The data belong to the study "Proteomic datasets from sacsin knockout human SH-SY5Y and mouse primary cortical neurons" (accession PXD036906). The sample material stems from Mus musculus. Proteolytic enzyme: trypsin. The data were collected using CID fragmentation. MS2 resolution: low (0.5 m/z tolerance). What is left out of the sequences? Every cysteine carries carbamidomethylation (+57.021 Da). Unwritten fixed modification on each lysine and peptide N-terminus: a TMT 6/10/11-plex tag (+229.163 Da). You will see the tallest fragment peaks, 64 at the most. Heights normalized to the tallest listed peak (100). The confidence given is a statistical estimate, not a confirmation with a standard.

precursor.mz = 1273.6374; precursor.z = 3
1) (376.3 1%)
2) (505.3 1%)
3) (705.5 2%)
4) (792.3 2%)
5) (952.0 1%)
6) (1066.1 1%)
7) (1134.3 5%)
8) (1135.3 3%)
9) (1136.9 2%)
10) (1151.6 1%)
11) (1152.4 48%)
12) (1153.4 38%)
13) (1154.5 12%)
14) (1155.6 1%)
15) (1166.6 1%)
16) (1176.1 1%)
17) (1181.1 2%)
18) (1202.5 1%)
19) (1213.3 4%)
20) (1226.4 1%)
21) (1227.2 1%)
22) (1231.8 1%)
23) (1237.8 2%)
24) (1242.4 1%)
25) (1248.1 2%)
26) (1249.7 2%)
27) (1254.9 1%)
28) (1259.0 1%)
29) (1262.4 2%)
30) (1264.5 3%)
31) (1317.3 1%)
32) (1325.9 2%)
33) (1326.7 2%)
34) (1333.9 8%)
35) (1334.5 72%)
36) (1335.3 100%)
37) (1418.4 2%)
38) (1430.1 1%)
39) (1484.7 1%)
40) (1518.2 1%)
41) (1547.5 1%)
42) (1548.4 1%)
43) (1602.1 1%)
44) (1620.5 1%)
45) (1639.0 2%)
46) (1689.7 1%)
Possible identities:
* DYTEIDSVPPLPLYALLAADDDSYCSSLEK - very likely
Mods: only the fixed ones | Formula: C165[13C]8H266N34[15N]2O58S | Monoisotopic mass: 3817.8902 Da | Matched intensity: 50% | Backbone bonds with an ion: 3 of 29 | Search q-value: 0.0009 | Organism: Mus musculus
Assigned peaks: {"705.5": "y(4)", "1134.3": "b(8)-H2O", "1135.3": "b(8)-H2O iso1", "1152.4": "b(8)", "1153.4": "b(8) iso1", "1181.1": "y(19)^2", "1325.9": "y(22)-NH3^2", "1334.5": "y(22)^2"}